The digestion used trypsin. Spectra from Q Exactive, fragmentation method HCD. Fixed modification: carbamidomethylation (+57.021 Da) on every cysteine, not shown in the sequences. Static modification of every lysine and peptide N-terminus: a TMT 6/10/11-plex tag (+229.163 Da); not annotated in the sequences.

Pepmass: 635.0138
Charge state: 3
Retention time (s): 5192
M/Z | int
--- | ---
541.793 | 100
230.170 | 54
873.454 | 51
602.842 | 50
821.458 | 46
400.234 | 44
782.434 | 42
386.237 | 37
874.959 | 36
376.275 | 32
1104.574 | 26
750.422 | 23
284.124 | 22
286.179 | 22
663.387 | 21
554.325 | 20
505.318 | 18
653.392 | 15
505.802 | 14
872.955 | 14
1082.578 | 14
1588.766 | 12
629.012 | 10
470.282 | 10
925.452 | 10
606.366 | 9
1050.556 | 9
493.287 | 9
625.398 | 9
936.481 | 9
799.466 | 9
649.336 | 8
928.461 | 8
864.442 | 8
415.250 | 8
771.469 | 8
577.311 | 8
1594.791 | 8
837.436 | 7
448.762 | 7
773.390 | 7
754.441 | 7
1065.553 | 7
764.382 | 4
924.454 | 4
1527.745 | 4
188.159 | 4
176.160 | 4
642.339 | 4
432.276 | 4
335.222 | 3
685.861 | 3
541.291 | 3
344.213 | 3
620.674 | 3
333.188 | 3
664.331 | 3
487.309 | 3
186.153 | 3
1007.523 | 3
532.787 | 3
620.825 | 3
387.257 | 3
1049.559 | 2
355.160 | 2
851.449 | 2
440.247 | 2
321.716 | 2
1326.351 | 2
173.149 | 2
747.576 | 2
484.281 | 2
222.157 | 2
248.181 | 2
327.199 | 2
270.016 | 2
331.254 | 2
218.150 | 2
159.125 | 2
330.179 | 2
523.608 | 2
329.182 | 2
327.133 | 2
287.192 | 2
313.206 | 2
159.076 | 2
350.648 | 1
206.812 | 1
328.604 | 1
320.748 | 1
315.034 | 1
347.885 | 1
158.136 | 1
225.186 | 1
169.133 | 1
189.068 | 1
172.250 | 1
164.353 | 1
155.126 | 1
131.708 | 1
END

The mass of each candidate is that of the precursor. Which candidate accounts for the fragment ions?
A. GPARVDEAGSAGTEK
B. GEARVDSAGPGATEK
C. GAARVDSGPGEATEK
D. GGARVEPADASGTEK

GGARVEPADASGTEK (D).

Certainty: 0.99
Fragment assignments:
m/z 541.793: b9²⁺
m/z 230.170: tag ion
m/z 821.458: y6
m/z 400.234: b6²⁺
m/z 782.434: b6-NH3
m/z 376.275: y1
m/z 1104.574: y9
m/z 750.422: y5
m/z 284.124: int PAD
m/z 286.179: b4²⁺
m/z 663.387: y4
m/z 554.325: b4-NH3
m/z 505.318: y2
m/z 653.392: b5-NH3
m/z 1082.578: b9
m/z 629.012: precursor-H2O³⁺
m/z 606.366: y3
m/z 936.481: y7
m/z 799.466: b6
m/z 649.336: b12²⁺
m/z 415.250: b3
m/z 771.469: a6
m/z 577.311: b10²⁺
m/z 448.762: b7²⁺
m/z 1065.553: b9-NH3
m/z 764.382: b14²⁺
m/z 344.213: b2
m/z 487.309: y2-H2O
m/z 1007.523: y8
m/z 532.787: b9-H2O²⁺
m/z 620.825: b11²⁺
m/z 387.257: a3
m/z 355.160: int PADA
m/z 440.247: b7-NH3²⁺
m/z 484.281: b8²⁺
m/z 327.199: b5-NH3²⁺
m/z 287.192: b1
m/z 159.076: int AS